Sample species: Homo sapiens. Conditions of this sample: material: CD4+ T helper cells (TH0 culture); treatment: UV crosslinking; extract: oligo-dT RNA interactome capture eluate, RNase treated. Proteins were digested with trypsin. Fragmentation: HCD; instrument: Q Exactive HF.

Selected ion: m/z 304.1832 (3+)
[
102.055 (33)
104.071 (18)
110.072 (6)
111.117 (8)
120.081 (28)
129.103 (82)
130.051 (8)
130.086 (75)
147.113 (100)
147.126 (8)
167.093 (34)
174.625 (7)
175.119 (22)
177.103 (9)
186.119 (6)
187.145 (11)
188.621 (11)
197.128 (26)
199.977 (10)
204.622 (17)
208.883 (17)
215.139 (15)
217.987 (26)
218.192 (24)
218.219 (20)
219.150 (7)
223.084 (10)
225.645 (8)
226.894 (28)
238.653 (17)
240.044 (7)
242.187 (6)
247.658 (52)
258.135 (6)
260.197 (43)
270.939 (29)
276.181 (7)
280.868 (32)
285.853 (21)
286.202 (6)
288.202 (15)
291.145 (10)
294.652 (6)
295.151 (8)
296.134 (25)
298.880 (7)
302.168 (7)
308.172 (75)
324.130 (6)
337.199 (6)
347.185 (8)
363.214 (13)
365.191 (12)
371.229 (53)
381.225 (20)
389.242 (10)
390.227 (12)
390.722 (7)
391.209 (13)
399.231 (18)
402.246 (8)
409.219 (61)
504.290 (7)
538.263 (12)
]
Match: IH[+57.0215]TLELK
ID confidence: fairly confident, 85%
Mods: carbamidomethylation on H2
Molecular formula: C41H71N11O12
Mass error: -0.7 ppm
Explained intensity: 48%
Backbone bonds with an ion: 6 of 6
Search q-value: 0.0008
Stretches of unproven order: none
What each peak is:
y1: 147.113
y2: 260.197
y3: 389.242
y6(2+): 399.231
b2: 308.172
b3: 409.219
y1-H2O: 129.103
y1-NH3: 130.086
y2-H2O: 242.187
y3-H2O: 371.229
y3-H2O(2+): 186.119
y6-H2O(2+): 390.227
b3-H2O: 391.209
b4-H2O: 504.290
a3: 381.225
internal H[+57.0215]TLE: 538.263
imm E: 102.055
imm H: 110.072